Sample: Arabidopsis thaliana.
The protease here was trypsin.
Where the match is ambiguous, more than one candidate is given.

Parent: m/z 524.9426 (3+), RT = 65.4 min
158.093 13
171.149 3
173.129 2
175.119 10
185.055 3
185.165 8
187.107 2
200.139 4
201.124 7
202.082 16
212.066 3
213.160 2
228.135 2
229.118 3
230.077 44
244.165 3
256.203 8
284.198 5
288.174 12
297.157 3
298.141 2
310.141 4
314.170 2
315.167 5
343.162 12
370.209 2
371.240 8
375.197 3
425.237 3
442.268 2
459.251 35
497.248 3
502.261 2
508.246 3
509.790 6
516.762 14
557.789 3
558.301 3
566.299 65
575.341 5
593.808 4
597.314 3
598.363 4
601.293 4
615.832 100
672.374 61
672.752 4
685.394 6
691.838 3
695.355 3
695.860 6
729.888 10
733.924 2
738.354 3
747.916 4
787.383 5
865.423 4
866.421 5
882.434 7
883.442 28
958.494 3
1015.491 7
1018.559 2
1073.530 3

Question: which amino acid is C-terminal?
R = arginine.

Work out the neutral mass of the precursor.
Applying (m/z − 1.00728) × 3 yields 1571.806 Da.

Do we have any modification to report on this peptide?
Modified: yes (carbamidomethylation on the N-terminus).

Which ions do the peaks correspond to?
| m/z | ion |
|---|---|
| 175.119 | y1 +R |
| 575.341 | y4 +RFP |
| 288.174 | y4^2+ |
| 459.251 | y7^2+ +IND |
| 516.762 | y8^2+ +D |
| 566.299 | y9^2+ +V |
| 615.832 | y10^2+ +V |
| 672.374 | y11^2+ +I |
| 729.888 | y12^2+ +D |
| 230.077 | b2 +[+57.0215]-GD |
| 343.162 | b3 +I |
| 158.093 | y1-NH3 |
| 787.383 | y6-NH3 |
| 1015.491 | y8-NH3 |
| 508.246 | y8-NH3^2+ |
| 557.789 | y9-NH3^2+ |
| 212.066 | b2-H2O |
| 866.421 | b8-NH3 |
| 202.082 | a2 |
| 315.167 | a3 |
| 185.165 | internal-IV-CO |
| 200.139 | internal-IN-CO |
| 201.124 | internal-DI-CO |
| 213.160 | internal-IV |
| 228.135 | internal-IN |
| 229.118 | internal-DI |
| 314.170 | internal-VVD |

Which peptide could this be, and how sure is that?
[+57.0215]-GDIVVDINDRFPR
Confidence: fairly confident

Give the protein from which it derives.
RAF-like serine/threonine-protein kinase 24 (RAF24, O64768), residues 794 to 806; the same sequence is also encoded elsewhere (other genes: 3).

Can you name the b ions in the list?
b2 and b3.

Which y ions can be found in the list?
y1, y4, y7, y8, y9, y10, y11 and y12.